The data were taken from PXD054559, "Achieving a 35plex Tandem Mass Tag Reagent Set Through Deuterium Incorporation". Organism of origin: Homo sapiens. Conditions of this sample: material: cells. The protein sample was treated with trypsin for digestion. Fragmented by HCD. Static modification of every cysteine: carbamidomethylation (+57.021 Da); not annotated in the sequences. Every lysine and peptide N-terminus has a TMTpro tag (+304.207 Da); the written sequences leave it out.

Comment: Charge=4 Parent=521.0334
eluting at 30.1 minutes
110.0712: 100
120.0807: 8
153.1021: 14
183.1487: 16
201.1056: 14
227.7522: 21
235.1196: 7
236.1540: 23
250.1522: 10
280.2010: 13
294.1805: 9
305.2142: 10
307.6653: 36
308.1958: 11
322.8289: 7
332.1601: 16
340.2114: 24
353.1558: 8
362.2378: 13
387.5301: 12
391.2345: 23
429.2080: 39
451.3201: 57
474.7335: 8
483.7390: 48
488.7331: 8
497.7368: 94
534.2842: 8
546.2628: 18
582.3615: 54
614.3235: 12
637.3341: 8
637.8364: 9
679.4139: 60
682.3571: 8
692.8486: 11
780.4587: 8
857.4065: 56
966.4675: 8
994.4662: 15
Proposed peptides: {"GHDAGDHPPITPMK": "99%"}
Theoretical neutral mass: 2080.1021 Da
Precursor mass error: +1.2 ppm
Matched intensity: 73%
Backbone bonds with an ion: 10 of 13
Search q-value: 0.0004
Protein match: DNA topoisomerase 3-beta-1 (TOP3B, O95985)
Position in protein: 381-394
Interpreted peaks: immonium H at 110.0712; HP internal at 235.1196; b(2)++ at 250.1522; tag ion at 305.2142; b(3)++ at 307.6653; PPI internal at 308.1958; b(7)+++ at 332.1601; y(3)++ at 340.2114; b(1)+ at 362.2378; b(6)++ at 429.2080; y(1)+ at 451.3201; b(7)-H2O++ at 488.7331; b(7)++ at 497.7368; b(8)++ at 546.2628; y(2)+ at 582.3615; b(3)+ at 614.3235; PPITPM internal at 637.3341; y(3)+ at 679.4139; b(11)-H2O++ at 692.8486; y(4)+ at 780.4587; b(6)+ at 857.4065; a(7)+ at 966.4675; b(7)+ at 994.4662